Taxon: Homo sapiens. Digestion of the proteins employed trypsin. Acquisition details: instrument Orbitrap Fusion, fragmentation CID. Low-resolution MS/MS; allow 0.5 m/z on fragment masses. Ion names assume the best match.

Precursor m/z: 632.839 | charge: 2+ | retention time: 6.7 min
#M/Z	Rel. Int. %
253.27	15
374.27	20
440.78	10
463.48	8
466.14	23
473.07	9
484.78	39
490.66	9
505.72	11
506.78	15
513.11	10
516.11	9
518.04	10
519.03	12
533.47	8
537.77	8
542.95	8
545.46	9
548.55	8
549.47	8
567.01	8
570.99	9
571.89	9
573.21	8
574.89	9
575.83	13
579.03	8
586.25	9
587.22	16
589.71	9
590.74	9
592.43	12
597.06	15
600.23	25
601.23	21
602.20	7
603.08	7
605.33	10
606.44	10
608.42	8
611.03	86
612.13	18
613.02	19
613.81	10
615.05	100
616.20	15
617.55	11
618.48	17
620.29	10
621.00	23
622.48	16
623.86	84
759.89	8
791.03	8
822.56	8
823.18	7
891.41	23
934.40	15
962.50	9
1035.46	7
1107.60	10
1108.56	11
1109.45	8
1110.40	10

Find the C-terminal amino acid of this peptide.
Arginine, written R.

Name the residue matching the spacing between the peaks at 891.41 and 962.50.
They sit 71.09 apart, and that matches alanine (A) (residue mass 71.04).

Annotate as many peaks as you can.
374.27 [y4] | 934.40 [y9] | 891.41 [b6] | 962.50 [b7 +A] | 573.21 [y6-NH3] | 623.86 [precursor-H2O 2+]

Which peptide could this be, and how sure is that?
[TMT6plex]-TSSK[Acetyl]SEAGAR (fairly high) / [TMT6plex]-STTRSEAQR (very low)

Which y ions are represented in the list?
y4 and y9.